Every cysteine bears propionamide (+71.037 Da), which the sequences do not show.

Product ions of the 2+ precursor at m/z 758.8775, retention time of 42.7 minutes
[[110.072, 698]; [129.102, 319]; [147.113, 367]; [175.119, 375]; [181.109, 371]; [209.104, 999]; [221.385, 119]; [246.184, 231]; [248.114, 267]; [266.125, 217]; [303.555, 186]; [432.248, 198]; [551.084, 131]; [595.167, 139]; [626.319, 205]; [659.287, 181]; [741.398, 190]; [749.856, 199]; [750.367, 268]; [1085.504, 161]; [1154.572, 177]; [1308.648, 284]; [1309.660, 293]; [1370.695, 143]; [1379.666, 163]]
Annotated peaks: 147.113 = y_1 +K, 246.184 = y_2 +V, 432.248 = y_4 +GE, 1154.572 = y_10, 626.319 = y_11++ +P, 1308.648 = y_12 +G, 1379.666 = y_13 +A, 209.104 = b_2 +HA, 266.125 = b_3 +G, 1085.504 = b_10, 129.102 = y_1-H2O, 248.114 = b_3-H2O, 181.109 = a_2, 750.367 = precursor-NH3++, 110.072 = imm H, 1309.660 = y_12 iso1
Best candidate: HAGPPFYVTDGEVK
ID confidence: near certain, 99%
Runners-up: -
Modifications: none
Mass error: +3.1 ppm
Intensity explained: 76%
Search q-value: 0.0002
Organism: Bos taurus

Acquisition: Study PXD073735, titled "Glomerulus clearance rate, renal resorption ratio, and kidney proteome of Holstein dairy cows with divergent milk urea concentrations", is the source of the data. Species: Bos taurus. Sample details: strain: German Holstein; material: kidney cortex and medulla; medium: total mixed ration, 15% crude protein. Digestion of the proteins employed trypsin. Acquired on Q Exactive HF.